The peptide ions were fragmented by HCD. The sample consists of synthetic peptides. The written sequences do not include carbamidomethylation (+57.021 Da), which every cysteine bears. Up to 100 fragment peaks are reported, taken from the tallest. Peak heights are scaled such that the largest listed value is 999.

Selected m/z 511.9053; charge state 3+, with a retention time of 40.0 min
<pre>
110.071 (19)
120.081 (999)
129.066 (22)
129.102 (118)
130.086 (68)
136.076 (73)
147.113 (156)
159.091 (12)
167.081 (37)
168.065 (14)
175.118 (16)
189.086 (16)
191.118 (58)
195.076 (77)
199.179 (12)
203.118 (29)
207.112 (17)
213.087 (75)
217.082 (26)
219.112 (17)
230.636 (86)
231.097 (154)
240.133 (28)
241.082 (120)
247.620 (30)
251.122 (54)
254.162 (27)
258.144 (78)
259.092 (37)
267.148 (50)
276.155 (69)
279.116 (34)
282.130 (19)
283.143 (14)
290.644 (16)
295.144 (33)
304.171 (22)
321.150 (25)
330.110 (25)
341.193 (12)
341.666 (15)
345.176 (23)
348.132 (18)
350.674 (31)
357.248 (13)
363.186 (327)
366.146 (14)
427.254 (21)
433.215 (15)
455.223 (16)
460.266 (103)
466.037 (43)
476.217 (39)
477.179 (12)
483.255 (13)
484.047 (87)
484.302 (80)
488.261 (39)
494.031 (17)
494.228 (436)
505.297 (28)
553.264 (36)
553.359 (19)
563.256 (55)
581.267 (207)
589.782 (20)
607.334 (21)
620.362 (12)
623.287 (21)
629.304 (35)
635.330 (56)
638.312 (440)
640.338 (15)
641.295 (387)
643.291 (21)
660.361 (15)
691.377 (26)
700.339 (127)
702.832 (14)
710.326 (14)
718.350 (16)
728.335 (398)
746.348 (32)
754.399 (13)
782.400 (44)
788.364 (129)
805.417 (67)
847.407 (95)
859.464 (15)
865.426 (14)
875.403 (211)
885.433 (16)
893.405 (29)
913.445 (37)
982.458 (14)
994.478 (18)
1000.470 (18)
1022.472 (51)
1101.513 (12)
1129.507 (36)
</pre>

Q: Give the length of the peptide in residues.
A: The peptide is 12 residues long.

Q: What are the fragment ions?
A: y(1) +K 147.113; y(2) +E 276.155; y(3) +S 363.186; y(4) +M 494.228; y(4)(2+) 247.620; y(5) +F 641.295; y(5)(2+) 321.150; y(6) +F 788.364; y(8) +SF 1022.472; y(9)(2+) +R 589.782; y(10)(2+) +P 638.312; y(11)(2+) +E 702.832; b(2) +EE 259.092; b(6) 746.348; b(7) +F 893.405; y(1)-H2O 129.102; y(1)-NH3 130.086; y(2)-H2O 258.144; y(3)-H2O 345.176; y(4)-H2O 476.217; y(5)-H2O 623.287; y(10)-H2O(2+) 629.304; b(2)-H2O 241.082; b(5)-H2O 581.267; b(6)-H2O 728.335; b(7)-H2O 875.403; a(2) 231.097; a(6) 718.350; internal SE-CO 189.086; internal SE 217.082; internal FM-CO 251.122; internal PR 254.162; internal FF-CO 267.148; internal FM 279.116; internal FF 295.144; internal PRS 341.193; internal FMS 366.146; internal PRSF 488.261; internal PRSFF 635.330; internal PRSFFF 782.400; F immonium 120.081

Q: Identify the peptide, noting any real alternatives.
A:
1. EEPRSFFFMSEK - firm, 99%